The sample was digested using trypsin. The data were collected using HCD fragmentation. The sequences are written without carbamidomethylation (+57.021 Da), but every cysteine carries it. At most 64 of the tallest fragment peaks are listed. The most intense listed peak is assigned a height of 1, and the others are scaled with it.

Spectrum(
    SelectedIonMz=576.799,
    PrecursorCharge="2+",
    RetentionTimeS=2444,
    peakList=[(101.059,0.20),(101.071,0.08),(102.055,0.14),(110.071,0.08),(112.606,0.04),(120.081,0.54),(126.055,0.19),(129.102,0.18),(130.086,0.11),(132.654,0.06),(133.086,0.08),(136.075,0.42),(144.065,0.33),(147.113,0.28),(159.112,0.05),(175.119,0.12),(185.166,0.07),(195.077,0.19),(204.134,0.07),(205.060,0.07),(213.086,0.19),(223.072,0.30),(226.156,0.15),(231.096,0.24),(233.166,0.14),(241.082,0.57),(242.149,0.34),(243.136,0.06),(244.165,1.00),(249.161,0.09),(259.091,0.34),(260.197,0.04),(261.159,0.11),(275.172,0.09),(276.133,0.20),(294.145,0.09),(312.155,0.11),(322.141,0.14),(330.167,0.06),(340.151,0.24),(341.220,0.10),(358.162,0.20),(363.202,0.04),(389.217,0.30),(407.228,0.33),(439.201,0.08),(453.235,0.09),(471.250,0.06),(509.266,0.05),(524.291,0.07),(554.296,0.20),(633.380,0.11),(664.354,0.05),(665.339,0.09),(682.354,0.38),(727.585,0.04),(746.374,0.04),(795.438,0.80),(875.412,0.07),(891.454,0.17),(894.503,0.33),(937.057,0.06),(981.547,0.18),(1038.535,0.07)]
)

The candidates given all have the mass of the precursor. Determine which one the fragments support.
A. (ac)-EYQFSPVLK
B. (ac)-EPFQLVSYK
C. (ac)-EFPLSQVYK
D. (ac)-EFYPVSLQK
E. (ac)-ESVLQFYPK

E, peptide (ac)-ESVLQFYPK. b and y ions with a match: 3 for A, 2 for B, 2 for C, 3 for D and 12 for E.

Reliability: 99%
Peak annotations: 101.07 Imm-Q | 102.06 Imm-E | 120.08 Imm-F | 129.10 y1-H2O | 130.09 y1-NH3 | 136.08 Imm-Y | 144.07 a1 | 147.11 y1 | 226.16 y2-H2O | 231.10 a2 | 241.08 b2-H2O | 242.15 int LQ | 244.17 y2 | 259.09 b2 | 276.13 int QF | 330.17 a3 | 340.15 b3-H2O | 341.22 int VLQ | 358.16 b3 | 389.22 y3-H2O | 407.23 y3 | 453.24 b4-H2O | 471.25 b4 | 554.30 y4 | 682.35 y5 | 746.37 b6 | 795.44 y6 | 894.50 y7 | 981.55 y8